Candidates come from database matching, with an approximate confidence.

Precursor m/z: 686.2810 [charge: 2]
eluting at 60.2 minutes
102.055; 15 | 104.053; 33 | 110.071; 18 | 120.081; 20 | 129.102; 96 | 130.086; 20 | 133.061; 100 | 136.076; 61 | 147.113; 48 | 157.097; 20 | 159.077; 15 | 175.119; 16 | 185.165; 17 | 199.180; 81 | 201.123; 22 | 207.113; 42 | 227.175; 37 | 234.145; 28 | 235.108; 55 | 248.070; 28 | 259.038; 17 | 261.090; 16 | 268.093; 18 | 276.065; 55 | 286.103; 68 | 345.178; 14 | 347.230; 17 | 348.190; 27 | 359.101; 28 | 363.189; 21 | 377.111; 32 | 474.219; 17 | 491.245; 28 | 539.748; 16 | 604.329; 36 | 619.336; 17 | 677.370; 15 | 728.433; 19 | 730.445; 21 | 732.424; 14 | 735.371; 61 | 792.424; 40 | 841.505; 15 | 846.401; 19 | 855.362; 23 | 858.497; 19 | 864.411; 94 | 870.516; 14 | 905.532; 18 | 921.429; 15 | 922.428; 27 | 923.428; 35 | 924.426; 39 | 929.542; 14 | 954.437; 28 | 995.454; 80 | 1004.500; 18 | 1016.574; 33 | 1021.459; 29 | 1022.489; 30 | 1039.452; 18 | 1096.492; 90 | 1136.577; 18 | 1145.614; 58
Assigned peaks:
| m/z | ion |
|---|---|
| 147.113 | y1 +K |
| 234.145 | y2 +S |
| 363.189 | y3 +E |
| 491.245 | y4 +Q |
| 604.329 | y5 +L |
| 735.371 | y6 +M |
| 864.411 | y7 +E |
| 995.454 | y8 +M |
| 1096.492 | y9 +T |
| 276.065 | b2 +DC[Carbamidomethyl] |
| 377.111 | b3 +T |
| 129.102 | y1-H2O |
| 130.086 | y1-NH3 |
| 345.178 | y3-H2O |
| 474.219 | y4-NH3 |
| 846.401 | y7-H2O |
| 539.748 | y9-H2O++ |
| 359.101 | b3-H2O |
| 248.070 | a2 |
| 102.055 | imm. E |
| 104.053 | imm. M |
Proposed sequence: DC[Carbamidomethyl]TMEMLQESK
Match confidence: near certain, 99%
Other possibilities: none
Mods: carbamidomethylation on C2; Elemental formula: C53H90N14O22S3; Calculated mass: 1370.5516 Da; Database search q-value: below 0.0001; Source protein: Galactokinase (galK, A0A412PBX2); Residues: 247-257; Species: Bacteroides intestinalis; Observed mass: 1370.547 Da; Stretches of unproven order: D1-C2

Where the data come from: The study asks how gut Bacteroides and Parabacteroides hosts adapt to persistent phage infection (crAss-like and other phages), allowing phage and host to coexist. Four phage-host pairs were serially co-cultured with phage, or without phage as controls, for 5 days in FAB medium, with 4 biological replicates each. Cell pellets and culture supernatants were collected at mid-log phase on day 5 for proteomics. Proteolysis was carried out with trypsin. MS2 spectra: HCD, acquired on Orbitrap Exploris 480.